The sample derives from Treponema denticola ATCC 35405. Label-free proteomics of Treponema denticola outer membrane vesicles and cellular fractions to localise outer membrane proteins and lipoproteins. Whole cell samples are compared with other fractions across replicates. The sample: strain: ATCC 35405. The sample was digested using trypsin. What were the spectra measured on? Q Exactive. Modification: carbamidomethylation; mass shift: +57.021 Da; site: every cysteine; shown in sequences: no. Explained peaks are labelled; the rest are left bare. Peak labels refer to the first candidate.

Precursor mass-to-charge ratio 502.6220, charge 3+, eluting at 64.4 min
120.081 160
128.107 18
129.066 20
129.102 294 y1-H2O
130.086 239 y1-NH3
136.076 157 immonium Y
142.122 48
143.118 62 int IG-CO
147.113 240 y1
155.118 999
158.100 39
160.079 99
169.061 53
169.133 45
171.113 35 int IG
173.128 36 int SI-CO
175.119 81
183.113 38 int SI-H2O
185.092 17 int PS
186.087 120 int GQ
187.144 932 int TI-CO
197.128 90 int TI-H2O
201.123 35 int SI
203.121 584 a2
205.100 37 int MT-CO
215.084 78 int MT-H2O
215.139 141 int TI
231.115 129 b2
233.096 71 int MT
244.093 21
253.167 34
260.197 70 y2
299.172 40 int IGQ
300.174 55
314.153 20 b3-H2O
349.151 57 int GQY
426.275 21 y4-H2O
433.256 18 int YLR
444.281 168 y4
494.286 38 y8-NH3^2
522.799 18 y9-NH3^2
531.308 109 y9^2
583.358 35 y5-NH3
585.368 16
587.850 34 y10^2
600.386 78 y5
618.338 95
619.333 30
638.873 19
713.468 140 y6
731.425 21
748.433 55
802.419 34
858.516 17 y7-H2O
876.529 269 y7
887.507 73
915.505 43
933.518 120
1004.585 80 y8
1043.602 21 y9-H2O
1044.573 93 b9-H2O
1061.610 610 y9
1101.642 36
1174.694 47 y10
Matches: {"VMTIGQYLRPSIK": "99%"}
Modifications: none
Explained intensity: 71%
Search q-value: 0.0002
Taxon: Treponema denticola
Observed mass: 1504.844 Da
Order not fixed by the main ion series: V1-M2, P10-S11